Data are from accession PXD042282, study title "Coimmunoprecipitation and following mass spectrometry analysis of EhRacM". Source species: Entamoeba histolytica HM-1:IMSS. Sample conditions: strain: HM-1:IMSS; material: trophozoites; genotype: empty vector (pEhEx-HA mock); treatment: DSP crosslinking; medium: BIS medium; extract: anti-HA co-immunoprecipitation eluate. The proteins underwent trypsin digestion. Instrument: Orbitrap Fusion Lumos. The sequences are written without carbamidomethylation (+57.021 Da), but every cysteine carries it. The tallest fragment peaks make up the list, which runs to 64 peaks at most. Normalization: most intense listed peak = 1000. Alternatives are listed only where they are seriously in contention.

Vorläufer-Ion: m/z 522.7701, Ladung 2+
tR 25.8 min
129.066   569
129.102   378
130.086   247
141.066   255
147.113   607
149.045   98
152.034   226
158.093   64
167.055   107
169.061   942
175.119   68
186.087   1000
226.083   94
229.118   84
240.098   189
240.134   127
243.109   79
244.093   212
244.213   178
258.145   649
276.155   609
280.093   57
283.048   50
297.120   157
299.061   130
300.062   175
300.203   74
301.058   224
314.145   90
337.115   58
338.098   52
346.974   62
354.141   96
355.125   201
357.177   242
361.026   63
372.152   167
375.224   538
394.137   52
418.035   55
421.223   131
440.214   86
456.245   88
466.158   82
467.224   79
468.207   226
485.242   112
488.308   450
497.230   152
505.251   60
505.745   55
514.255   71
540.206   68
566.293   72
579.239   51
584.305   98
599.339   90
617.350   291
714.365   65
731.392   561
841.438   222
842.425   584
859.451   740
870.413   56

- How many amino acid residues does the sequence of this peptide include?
  A total of 9 residues.

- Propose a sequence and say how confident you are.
  GQQNELVEK (near certain, 99%)

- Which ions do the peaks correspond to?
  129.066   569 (?)
129.102   378 (y1-H2O+)
130.086   247 (y1-NH3+)
141.066   255 (?)
147.113   607 (y1+)
149.045   98 (?)
152.034   226 (?)
158.093   64 (a2+)
167.055   107 (?)
169.061   942 (b2-NH3+)
175.119   68 (?)
186.087   1000 (b2+)
226.083   94 (internal NE-H2O)
229.118   84 (internal VE)
240.098   189 (?)
240.134   127 (?)
243.109   79 (internal QN)
244.093   212 (internal NE)
244.213   178 (?)
258.145   649 (y2-H2O+)
276.155   609 (y2+)
280.093   57 (?)
283.048   50 (?)
297.120   157 (b3-NH3+)
299.061   130 (?)
300.062   175 (?)
300.203   74 (?)
301.058   224 (?)
314.145   90 (b3+)
337.115   58 (?)
338.098   52 (?)
346.974   62 (?)
354.141   96 (internal QNE-H2O)
355.125   201 (?)
357.177   242 (internal NEL)
361.026   63 (?)
372.152   167 (internal QNE)
375.224   538 (y3+)
394.137   52 (?)
418.035   55 (?)
421.223   131 (y7-H2O++)
440.214   86 (?)
456.245   88 (internal NELV)
466.158   82 (?)
467.224   79 (?)
468.207   226 (?)
485.242   112 (?)
488.308   450 (y4+)
497.230   152 (?)
505.251   60 (?)
505.745   55 (?)
514.255   71 (parent-NH3++)
540.206   68 (b5-NH3+)
566.293   72 (?)
579.239   51 (?)
584.305   98 (?)
599.339   90 (y5-H2O+)
617.350   291 (y5+)
714.365   65 (y6-NH3+)
731.392   561 (y6+)
841.438   222 (y7-H2O+)
842.425   584 (y7-NH3+)
859.451   740 (y7+)
870.413   56 (?)

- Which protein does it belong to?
  60S ribosomal protein L24, putative (EHI_030760, C4LSA0), residues 64 to 72.

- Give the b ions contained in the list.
  b2 and b3.